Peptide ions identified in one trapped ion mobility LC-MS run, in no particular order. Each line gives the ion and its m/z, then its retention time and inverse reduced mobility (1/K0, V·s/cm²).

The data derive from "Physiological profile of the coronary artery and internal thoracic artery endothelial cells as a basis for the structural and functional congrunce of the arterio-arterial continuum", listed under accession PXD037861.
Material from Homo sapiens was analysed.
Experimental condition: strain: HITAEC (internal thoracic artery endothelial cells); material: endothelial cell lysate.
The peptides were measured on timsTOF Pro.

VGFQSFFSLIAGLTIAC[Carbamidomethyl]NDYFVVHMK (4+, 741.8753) RT 47.3 min; 1/K0 = 0.974
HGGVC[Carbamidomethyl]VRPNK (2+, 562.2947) RT 5.9 min; 1/K0 = 0.864
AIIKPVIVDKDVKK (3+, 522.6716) RT 12.6 min; 1/K0 = 0.870
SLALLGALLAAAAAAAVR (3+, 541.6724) RT 47.5 min; 1/K0 = 0.932
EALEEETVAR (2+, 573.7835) RT 24.5 min; 1/K0 = 0.901
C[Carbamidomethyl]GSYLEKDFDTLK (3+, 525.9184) RT 21.5 min; 1/K0 = 0.860
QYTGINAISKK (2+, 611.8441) RT 10.9 min; 1/K0 = 0.965
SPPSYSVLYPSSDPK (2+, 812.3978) RT 20.9 min; 1/K0 = 1.078
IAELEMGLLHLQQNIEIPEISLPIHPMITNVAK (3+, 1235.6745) RT 45.4 min; 1/K0 = 1.270
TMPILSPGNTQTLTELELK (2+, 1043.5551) RT 34.9 min; 1/K0 = 1.216
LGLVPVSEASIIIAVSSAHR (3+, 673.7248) RT 40.2 min; 1/K0 = 0.965
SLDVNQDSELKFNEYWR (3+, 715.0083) RT 28.1 min; 1/K0 = 0.936
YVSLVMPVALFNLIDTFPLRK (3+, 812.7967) RT 47.1 min; 1/K0 = 1.067
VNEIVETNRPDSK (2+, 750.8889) RT 9.3 min; 1/K0 = 1.008
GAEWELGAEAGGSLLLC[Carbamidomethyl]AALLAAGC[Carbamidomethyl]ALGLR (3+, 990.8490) RT 47.8 min; 1/K0 = 1.180
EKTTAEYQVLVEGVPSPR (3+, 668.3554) RT 24.1 min; 1/K0 = 0.955
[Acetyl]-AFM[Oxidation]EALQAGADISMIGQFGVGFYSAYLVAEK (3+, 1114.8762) RT 45.3 min; 1/K0 = 1.123
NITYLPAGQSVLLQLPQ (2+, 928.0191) RT 39.2 min; 1/K0 = 1.144
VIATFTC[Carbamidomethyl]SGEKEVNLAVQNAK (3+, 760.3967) RT 23.9 min; 1/K0 = 1.037
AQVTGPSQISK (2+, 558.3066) RT 9.3 min; 1/K0 = 0.873
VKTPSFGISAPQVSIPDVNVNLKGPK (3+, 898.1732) RT 31.2 min; 1/K0 = 1.065
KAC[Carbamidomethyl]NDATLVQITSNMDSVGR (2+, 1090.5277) RT 25.0 min; 1/K0 = 1.203
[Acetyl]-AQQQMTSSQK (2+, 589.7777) RT 7.8 min; 1/K0 = 0.918
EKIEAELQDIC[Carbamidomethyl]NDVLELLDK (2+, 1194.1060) RT 46.9 min; 1/K0 = 1.265
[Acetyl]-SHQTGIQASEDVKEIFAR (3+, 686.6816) RT 25.9 min; 1/K0 = 0.968
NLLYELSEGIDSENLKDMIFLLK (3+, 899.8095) RT 46.8 min; 1/K0 = 1.109
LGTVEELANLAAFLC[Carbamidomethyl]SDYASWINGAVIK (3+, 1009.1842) RT 47.4 min; 1/K0 = 1.195
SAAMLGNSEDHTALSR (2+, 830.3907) RT 13.0 min; 1/K0 = 1.120
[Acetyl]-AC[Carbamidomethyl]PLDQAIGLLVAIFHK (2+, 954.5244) RT 47.9 min; 1/K0 = 1.230